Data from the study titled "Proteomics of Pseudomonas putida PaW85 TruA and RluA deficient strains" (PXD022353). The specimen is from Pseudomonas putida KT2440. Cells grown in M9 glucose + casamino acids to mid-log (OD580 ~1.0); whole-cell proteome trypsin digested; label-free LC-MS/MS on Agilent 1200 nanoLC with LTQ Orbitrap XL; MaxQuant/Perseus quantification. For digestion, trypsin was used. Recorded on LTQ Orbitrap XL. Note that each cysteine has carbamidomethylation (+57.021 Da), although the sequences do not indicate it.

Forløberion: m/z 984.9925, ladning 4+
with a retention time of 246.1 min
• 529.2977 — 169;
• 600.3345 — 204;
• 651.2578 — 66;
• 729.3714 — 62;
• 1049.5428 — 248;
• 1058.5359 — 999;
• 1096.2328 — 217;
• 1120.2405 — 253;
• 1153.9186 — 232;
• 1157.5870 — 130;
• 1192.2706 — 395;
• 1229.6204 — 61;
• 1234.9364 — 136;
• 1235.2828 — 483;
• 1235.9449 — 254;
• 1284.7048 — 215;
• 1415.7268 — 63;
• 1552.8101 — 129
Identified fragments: y5 at 529.2977; y6 +A at 600.3345; y7 +E at 729.3714; y12 at 1284.7048; y13 +M at 1415.7268; y14 +H at 1552.8101; y19++ at 1049.5428; y29+++ at 1058.5359; y30+++ +L at 1096.2328; y34+++ at 1234.9364; b6 at 651.2578
Suggested sequence: AYEDTALPIGHNQTISQPFMVAHMSELLLEAGPLDK
Assignment confidence: 90%
Calculated monoisotopic mass: 3935.9438 Da
Precursor mass error: -0.7 ppm
Intensity explained: 58%
Cleavages seen: 10 of 35
From protein: Protein-L-isoaspartate O-methyltransferase (pcm, Q88MF0)
Location: 45-80
Observed mass: 3935.941 Da